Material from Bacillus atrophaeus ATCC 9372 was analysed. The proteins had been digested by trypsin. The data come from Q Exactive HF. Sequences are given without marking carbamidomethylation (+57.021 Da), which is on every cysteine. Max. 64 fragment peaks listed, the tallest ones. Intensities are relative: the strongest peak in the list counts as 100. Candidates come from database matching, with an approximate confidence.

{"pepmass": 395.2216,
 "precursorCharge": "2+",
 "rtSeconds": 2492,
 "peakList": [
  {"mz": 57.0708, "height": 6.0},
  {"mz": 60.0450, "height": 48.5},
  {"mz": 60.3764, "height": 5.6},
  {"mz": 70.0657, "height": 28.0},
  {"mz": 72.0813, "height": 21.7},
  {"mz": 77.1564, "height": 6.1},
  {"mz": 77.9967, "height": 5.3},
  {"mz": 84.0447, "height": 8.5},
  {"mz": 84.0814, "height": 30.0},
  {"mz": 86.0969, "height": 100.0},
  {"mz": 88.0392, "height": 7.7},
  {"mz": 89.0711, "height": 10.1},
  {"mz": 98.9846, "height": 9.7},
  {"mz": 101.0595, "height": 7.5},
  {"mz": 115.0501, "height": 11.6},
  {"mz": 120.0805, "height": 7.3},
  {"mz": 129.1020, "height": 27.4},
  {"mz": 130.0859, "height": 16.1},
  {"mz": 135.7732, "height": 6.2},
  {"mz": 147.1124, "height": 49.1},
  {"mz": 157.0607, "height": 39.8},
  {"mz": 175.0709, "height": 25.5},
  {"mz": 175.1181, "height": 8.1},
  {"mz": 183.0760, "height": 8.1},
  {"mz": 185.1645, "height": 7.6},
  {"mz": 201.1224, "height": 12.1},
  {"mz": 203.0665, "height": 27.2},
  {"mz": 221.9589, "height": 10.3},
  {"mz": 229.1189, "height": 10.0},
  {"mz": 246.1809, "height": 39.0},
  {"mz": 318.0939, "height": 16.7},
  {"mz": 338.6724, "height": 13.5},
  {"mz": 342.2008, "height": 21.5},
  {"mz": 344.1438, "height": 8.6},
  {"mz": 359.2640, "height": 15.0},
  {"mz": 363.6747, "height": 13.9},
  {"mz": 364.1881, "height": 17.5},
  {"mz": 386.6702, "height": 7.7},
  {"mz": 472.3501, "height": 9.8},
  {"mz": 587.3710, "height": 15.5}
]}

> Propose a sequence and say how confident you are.
SDDIIVK (98%)

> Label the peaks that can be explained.
a1 at 60.0450 | immonium V at 72.0813 | immonium K-NH3 at 84.0814 | immonium L/I at 86.0969 | immonium D at 88.0392 | y1-H2O at 129.1020 | y1-NH3 at 130.0859 | y1 at 147.1124 | a2 at 175.0709 | int(DI-CO) at 201.1224 | b2 at 203.0665 | int(DI) at 229.1189 | y2 at 246.1809 | b3 at 318.0939 | int(DII) at 342.2008 | int(DDI) at 344.1438 | y3 at 359.2640 | y4 at 472.3501 | y5 at 587.3710

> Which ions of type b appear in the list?
b2 and b3.